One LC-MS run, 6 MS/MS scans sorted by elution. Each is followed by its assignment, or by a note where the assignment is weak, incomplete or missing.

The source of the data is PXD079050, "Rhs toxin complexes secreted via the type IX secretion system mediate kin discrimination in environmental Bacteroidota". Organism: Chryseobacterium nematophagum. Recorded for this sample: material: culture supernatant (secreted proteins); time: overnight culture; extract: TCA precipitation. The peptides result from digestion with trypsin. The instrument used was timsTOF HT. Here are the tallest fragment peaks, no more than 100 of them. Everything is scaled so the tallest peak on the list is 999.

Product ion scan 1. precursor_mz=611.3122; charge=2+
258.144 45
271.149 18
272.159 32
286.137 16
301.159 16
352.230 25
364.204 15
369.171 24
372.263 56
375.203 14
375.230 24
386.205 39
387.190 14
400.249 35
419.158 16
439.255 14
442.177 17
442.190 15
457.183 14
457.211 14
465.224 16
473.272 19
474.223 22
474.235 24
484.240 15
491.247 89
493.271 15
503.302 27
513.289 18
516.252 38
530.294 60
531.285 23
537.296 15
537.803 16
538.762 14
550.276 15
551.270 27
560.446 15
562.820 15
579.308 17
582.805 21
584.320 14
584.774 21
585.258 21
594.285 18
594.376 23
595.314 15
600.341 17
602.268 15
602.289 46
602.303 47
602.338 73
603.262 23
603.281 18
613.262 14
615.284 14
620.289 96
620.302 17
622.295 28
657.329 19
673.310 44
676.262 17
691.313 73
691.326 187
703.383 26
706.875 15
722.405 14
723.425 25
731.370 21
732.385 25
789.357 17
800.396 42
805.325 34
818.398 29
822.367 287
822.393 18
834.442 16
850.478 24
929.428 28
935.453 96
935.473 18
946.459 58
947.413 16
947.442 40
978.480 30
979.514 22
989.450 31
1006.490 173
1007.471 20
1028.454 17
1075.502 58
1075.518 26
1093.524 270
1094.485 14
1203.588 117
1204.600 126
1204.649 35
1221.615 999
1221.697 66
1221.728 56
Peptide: KSALMAESQQ(deam)K (0.75); else KSALMAESQ(deam)QK (0.25)
Peak labels under the best match: 1221.62 is parent, 822.37 is y7, 1093.52 is y10, 691.33 is y6, 1006.49 is y9, 620.29 is y5, 935.45 is y8, 491.25 is y4, 602.34 is b6, 1075.50 is b10, 946.46 is b9, 372.26 is a4, 602.30 is parent-H2O++, 258.14 is y2-H2O, 673.31 is y6-H2O, 800.40 is b8-H2O, 386.21 is y3-H2O, 400.25 is b4, 272.16 is int SAL, 989.45 is y9-NH3, 818.40 is b8, 929.43 is b9-NH3, 703.38 is a7, 603.26 is y5-NH3, 474.22 is y4-NH3, 731.37 is b7, 513.29 is b5-H2O, 465.22 is b9-NH3++, 419.16 is int MAES, 602.27 is y5-H2O, 584.32 is b6-H2O, 387.19 is y3-NH3

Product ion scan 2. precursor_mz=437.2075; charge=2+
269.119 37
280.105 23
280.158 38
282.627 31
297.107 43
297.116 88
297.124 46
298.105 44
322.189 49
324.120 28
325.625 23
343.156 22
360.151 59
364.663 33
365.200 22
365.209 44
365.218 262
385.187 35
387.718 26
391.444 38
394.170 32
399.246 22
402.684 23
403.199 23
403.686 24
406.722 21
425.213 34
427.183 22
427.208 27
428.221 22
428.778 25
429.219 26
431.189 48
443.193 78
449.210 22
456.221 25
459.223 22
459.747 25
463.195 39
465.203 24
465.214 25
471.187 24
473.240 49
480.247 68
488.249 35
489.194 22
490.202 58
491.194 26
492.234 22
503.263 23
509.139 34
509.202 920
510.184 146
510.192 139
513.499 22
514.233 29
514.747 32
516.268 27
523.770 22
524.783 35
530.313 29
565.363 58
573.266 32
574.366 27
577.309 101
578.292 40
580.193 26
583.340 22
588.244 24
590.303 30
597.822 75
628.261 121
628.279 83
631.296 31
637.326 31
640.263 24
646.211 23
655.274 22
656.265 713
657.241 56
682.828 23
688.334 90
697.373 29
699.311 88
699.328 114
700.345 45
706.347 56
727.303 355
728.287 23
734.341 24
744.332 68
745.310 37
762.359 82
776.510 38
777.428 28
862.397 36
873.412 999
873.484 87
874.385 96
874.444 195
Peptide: unidentified

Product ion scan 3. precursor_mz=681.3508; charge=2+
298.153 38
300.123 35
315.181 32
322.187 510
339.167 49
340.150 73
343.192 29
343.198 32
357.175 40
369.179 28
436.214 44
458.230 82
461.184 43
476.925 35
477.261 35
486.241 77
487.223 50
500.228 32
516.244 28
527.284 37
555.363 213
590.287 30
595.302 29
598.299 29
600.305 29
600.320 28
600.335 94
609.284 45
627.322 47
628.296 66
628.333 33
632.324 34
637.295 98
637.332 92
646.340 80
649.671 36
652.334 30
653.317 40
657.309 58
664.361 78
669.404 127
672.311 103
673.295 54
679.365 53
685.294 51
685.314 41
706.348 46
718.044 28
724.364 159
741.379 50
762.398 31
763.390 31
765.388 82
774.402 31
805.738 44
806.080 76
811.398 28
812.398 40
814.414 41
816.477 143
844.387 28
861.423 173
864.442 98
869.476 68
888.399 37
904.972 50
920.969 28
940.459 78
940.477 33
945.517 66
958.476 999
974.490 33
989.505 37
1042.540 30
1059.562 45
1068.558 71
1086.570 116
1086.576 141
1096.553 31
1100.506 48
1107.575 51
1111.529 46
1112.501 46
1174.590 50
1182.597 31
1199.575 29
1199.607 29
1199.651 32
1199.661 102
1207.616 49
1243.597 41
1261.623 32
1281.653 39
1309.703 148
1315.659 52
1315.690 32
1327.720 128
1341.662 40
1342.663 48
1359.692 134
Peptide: VSDNEFNPGLIR at M+1 (0.90)
Formula: C59H93N17O20
Cleavages seen: 7 of 11
Order taken from the database: P8-R12
Peak labels: 555.36 is y5, 816.48 is y7, 669.40 is y6, 945.52 is y8, 1174.59 is y10, 1059.56 is y9, 1261.62 is y11, 1042.54 is y9-NH3

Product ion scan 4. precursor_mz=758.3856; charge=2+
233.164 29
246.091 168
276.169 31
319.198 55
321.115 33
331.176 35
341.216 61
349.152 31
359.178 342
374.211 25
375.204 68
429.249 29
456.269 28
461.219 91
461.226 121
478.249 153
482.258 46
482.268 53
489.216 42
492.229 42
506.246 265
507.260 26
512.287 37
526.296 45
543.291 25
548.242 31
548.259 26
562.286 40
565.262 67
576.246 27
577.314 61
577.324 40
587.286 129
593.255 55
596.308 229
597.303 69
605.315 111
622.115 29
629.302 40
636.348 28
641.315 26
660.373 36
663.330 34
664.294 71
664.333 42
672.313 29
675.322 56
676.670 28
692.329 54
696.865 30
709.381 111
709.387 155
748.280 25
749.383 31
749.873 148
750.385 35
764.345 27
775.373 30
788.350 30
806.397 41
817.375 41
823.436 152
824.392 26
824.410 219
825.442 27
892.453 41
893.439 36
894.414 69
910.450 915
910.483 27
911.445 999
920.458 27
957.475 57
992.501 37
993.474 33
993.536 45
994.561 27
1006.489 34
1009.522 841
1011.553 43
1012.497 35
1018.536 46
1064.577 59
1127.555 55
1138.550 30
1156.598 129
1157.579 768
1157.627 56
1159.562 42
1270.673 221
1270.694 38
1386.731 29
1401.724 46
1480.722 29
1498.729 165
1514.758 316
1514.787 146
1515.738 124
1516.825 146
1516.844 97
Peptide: MNIFVSN(deam)INYATK (0.65); else MNIFVSNINYATK at M+1 (0.10)
Peak labels under the best match: 911.45 is y8, 1157.58 is y10, 359.18 is b3, 506.25 is b4, 596.31 is y5, 1270.67 is y11, 824.41 is y7, 246.09 is b2, 709.39 is y6, 478.25 is a4, 749.87 is parent-NH3++, 605.32 is b5, 894.41 is y8-NH3, 375.20 is int NIF, 577.31 is a5, 675.32 is b6-NH3, 319.20 is y3, 482.26 is y4, 489.22 is b4-NH3, 892.45 is a8, 806.40 is y7-H2O, 992.50 is y9-H2O, 893.44 is y8-H2O, 331.18 is a3, 993.47 is y9-NH3, 749.38 is parent-H2O++, 349.15 is int NYA, 920.46 is b8

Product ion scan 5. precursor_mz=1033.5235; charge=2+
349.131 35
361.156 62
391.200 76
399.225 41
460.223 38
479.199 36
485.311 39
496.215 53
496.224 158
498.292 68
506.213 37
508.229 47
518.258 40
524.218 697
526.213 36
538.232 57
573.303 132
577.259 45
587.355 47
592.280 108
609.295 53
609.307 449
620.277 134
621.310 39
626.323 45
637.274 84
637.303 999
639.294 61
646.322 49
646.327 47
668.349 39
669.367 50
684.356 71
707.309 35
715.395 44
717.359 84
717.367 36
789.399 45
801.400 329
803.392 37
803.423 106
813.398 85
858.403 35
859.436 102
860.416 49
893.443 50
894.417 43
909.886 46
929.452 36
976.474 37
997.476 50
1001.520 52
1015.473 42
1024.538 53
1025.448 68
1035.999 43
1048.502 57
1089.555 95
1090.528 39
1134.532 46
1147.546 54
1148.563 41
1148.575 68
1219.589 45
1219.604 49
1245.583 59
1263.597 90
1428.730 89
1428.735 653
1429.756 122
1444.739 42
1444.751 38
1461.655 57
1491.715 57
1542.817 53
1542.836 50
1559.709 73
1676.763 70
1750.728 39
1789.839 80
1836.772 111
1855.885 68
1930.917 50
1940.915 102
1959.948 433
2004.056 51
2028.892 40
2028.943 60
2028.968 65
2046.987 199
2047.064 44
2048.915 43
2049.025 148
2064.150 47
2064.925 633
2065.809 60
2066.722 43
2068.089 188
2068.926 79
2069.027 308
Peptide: M(ox)VNYIPIEGMVSQ(deam)NVLNK (0.40)
Peak labels: 637.30 is b5, 524.22 is b4, 609.31 is a5, 496.22 is a4, 620.28 is b5-NH3, 573.30 is b5-CH4SO, 1429.76 is y13, 803.42 is y7, 1263.60 is b11, 391.20 is int NYI, 361.16 is b3, 1245.58 is b11-H2O, 1461.66 is b13-H2O, 1542.82 is y14, 1001.52 is parent-CH4SO++, 1219.60 is y11, 587.36 is y5, 1015.47 is b9-H2O, 460.22 is b4-CH4SO, 976.47 is b8, 506.21 is b4-H2O

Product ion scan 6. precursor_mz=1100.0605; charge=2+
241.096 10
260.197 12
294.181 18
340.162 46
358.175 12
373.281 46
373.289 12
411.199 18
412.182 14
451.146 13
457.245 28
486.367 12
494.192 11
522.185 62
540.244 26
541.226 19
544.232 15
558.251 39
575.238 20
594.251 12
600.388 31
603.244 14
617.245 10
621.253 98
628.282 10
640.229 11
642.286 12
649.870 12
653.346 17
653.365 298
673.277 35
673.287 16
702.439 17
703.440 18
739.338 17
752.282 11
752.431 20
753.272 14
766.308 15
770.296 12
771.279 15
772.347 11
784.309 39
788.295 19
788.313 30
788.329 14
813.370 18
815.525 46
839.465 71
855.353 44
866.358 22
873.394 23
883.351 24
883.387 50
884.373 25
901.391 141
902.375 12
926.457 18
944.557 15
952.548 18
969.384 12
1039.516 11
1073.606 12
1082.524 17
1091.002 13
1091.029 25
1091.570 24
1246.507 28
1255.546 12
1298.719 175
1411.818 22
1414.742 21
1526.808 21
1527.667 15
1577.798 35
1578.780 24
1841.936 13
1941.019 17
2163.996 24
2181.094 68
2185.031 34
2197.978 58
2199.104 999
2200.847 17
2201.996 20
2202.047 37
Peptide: NGSVAEDDLPQEELTN(deam)IILK (0.95)
Formula: C94H155N23O37
Cleavages seen: 13 of 19
Order taken from the database: N1-S3, A5-E6, P10-Q11, T15-N16, L19-K20
Peak labels: 2199.10 is parent, 1298.72 is y11, 901.39 is b9, 883.39 is b9-H2O, 373.28 is y3, 340.16 is b4-H2O, 815.53 is y7, 558.25 is b6, 673.28 is b7, 788.31 is b8, 540.24 is b6-H2O, 1091.03 is parent-H2O++, 884.37 is b9-NH3, 873.39 is a9, 1411.82 is y12, 1526.81 is y13, 541.23 is b6-NH3, 411.20 is b5-H2O, 1941.02 is y17, 702.44 is y6, 944.56 is y8, 771.28 is b8-NH3, 412.18 is b5-NH3, 1841.94 is y16, 1255.55 is b12, 1073.61 is y9, 260.20 is y2, 649.87 is y11++, 770.30 is b8-H2O, 358.18 is b4, 486.37 is y4, 241.10 is b3-H2O